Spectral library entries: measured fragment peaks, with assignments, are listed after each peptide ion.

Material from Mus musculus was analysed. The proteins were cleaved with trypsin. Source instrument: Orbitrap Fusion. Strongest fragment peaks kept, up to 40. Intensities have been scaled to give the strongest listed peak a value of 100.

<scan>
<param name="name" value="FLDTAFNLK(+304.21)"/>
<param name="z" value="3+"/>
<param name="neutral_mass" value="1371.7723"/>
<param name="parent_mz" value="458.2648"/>
<masses>120.081 451.321 233.166 270.109 199.072 305.215 661.422 564.406 261.161 312.157 376.188 288.120 259.181 217.083 191.119 262.120 388.289 219.114 173.093 230.171 435.189 330.167 287.176 320.162 383.194 200.140 229.119 450.319 485.241 402.204 417.178 183.113 330.183 145.098 181.544 477.236 189.088 808.491 302.151 678.448</masses>
<heights>100 56 19 17 12 10 9 8 8 7 7 6 6 6 5 5 4 4 4 4 3 3 3 3 3 3 3 3 3 3 2 2 2 2 2 2 2 2 2 2</heights>
<ion>"imm(F)" "y1+" "a2+" "internal DTA-H2O" "internal DT-H2O" "cleaved tag" "y3-NH3+" "y2+" "b2+" "internal LDT-H2O" "b3+" "internal DTA" "" "internal DT" "internal AF-CO" "internal FN" "" "internal AF" "internal TA" "" "internal DTAF" "internal LDT" "" "internal TAF" "" "" "internal LD" "" "" "" "" "" "" "internal TA-CO" "" "b4+" "internal DT-CO" "y4-NH3+" "internal TAF-H2O" "y3+"</ion>
</scan>
Certainty: 99%

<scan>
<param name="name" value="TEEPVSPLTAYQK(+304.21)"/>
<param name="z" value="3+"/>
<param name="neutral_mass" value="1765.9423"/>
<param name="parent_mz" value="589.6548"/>
<masses>136.076 451.322 579.380 203.103 181.545 231.098 562.354 294.182 284.161 742.444 360.141 643.298 525.304 305.216 281.189 266.151 312.193 1563.279 181.098 169.134 197.129 1021.509 183.149 1018.501 361.078 281.681 472.932 841.945 559.040 720.458 885.066 387.074 185.093 211.145 175.119 358.488 405.303 215.309 502.211 161.703</masses>
<heights>100 86 48 48 36 35 33 32 29 26 20 18 17 16 16 15 14 14 14 13 12 12 12 12 11 11 11 11 11 11 10 10 10 10 10 10 10 10 9 9</heights>
<ion>"imm(Y)" "y1+" "y2+" "a2+" "" "b2+" "y2-NH3+" "internal PLT-H2O" "internal PVS" "y3+" "b3+" "b6+" "" "cleaved tag" "" "internal PVS-H2O" "internal PLT" "" "" "internal PV-CO" "internal PV" "" "internal PL-CO" "" "" "y2-NH3++" "" "" "" "" "" "" "internal SP" "internal PL" "" "" "" "" "" ""</ion>
</scan>
Certainty: 99%

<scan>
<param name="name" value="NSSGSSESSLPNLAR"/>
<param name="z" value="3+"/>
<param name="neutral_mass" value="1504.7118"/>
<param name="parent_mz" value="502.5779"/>
<masses>570.338 212.103 149.189 473.285 175.119 181.544 149.178 285.673 325.188 199.072 149.169 149.198 553.311 857.487 174.088 202.083 149.193 157.061 149.203 770.453 359.242 149.164 406.263 149.173 149.154 277.159 149.208 683.422 456.257 484.181 229.130 449.143 214.083 149.159 353.111 253.094 301.115 481.169 217.082 167.082</masses>
<heights>100 21 17 17 17 15 13 11 10 8 8 8 8 7 7 7 6 6 6 6 6 5 5 5 5 5 4 4 4 4 4 4 4 4 4 4 4 4 4 4</heights>
<ion>"y5+" "internal PN" "" "y4+" "y1+" "" "" "y5++" "internal LPN" "internal SE-H2O" "" "" "y5-NH3+" "y8+" "a2+" "b2+" "" "" "" "y7+" "y3+" "" "" "" "" "y5-NH3++" "" "y6+" "y4-NH3+" "" "y2-NH3+" "" "" "" "" "" "" "" "internal SE" ""</ion>
</scan>
Certainty: 99%

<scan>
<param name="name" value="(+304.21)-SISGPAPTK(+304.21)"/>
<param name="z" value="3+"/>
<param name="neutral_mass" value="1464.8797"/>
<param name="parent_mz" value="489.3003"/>
<masses>649.386 552.370 392.248 649.423 592.364 451.322 505.332 631.375 305.215 562.354 789.482 287.681 325.214 230.171 171.113 487.321 574.353 631.411 534.358 477.337 116.071 746.436 322.241 1253.254 357.002 311.956 861.016 177.113 925.063 663.161 181.536 817.473 1010.646 145.086 610.222 316.210 296.686 1100.729 323.494 198.183</masses>
<heights>100 46 39 38 21 21 18 14 14 12 12 10 9 9 8 8 8 8 7 7 6 6 6 6 5 5 5 5 5 5 5 5 5 4 4 4 4 4 4 4</heights>
<ion>"b4+" "y2+" "b1+" "y3+" "b3+" "y1+" "b2+" "b4-H2O+" "cleaved tag" "" "a6+" "" "y3++" "" "" "b2-H2O+" "b3-H2O+" "y3-H2O+" "y2-H2O+" "a2+" "" "b5+" "" "" "" "" "" "" "" "" "" "b6+" "" "" "" "y3-H2O++" "" "" "" ""</ion>
</scan>
Certainty: 99%

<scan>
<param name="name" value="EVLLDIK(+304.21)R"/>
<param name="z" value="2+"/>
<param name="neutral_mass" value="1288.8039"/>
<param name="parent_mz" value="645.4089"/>
<masses>1129.677 1128.677 1135.694 175.119 229.119 201.124 1132.685 1134.695 1111.657 342.203 360.757 1117.676 636.405 181.536 560.370 230.171 835.534 388.289 948.618 559.370 818.507 590.397 856.992 566.389 1115.667 1110.669 570.314 531.354 1114.671 324.193 1060.652 183.114 563.379 305.215 580.889 552.304 1061.705 813.975 158.093 199.181</masses>
<heights>100 90 78 66 53 53 51 48 40 39 38 28 24 23 18 18 17 16 16 15 14 14 13 12 12 12 12 12 12 11 11 11 10 10 10 10 9 8 8 8</heights>
<ion>"" "" "" "y1+" "b2+" "a2+" "" "" "" "b3+" "" "" "precursor-H2O++" "" "" "" "y4+" "" "y5+" "" "y4-NH3+" "y2-NH3+" "" "" "" "" "b5+" "y6++" "" "b3-H2O+" "" "" "" "cleaved tag" "y7++" "b5-H2O+" "y6+" "" "y1-NH3+" ""</ion>
</scan>
Certainty: 99%